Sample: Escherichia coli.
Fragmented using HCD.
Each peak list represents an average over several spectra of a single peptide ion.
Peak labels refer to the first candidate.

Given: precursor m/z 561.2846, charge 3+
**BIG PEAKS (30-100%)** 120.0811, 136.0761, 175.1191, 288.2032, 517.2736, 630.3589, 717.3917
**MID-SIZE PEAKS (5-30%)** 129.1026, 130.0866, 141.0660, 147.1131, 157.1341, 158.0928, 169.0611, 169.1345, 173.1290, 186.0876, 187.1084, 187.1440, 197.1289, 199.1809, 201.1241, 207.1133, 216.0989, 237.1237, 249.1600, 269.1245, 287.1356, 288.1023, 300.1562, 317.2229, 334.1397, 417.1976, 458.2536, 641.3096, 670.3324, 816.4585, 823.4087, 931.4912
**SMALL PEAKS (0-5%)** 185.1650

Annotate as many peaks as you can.
ion	m/z
y1 +R	175.1191
y2 +L	288.2032
y4 +ND	517.2736
y5 +L	630.3589
y6 +S	717.3917
y7 +V	816.4585
y8 +D	931.4912
b2 +AN	186.0876
b3 +T	287.1356
b2-NH3	169.0611
b3-H2O	269.1245
a2	158.0928
SL-CO internal	173.1290
VS internal	187.1084
SL internal	201.1241
NT internal	216.0989
STLD internal	417.1976
imm. Y	136.0761

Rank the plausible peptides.
1) ANTYSTLDVSLNDLR: 99%